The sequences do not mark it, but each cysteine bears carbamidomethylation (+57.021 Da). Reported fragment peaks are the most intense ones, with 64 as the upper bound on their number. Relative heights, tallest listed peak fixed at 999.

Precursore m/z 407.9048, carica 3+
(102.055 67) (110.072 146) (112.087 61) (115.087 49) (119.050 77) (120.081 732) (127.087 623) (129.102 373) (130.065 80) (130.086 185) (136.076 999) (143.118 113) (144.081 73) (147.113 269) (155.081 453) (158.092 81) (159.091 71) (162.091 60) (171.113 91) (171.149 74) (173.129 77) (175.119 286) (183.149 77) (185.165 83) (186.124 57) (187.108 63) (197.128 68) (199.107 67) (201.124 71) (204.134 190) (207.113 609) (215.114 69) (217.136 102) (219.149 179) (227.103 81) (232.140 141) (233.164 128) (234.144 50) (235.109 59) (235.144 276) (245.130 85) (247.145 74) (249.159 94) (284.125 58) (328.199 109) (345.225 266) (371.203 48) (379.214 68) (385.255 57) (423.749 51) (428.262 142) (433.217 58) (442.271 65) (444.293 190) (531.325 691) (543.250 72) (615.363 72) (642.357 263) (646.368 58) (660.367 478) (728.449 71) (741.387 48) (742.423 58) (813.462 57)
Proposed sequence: YVEFRPIIGK
ID confidence: 60%
Runners-up: n/a
Assignments:
- 136.076: Imm-Y
- 120.081: Imm-F
- 129.102: y1-H2O
- 235.144: a2
- 147.113: y1
- 204.134: y2
- 130.086: y1-NH3
- 245.130: b2-H2O
- 102.055: Imm-E
- 187.108: y2-NH3
- 112.087: Imm-R-NH3
- 433.217: int EFR
- 186.124: y2-H2O

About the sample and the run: The sample comes from Neurospora crassa. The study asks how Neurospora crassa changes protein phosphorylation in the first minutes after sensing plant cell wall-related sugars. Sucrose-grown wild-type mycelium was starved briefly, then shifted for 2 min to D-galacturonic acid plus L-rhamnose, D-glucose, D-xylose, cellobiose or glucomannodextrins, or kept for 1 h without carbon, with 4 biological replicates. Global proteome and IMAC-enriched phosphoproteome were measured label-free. Experimental condition: strain: FGSC 2489; genotype: wild type; medium: Vogel's salts, pre-grown on 2% sucrose; treatment: glucomannodextrins; dose: 2 mM; time: 2 minute. The digest was prepared with trypsin. Mass spectrometer used: Q Exactive.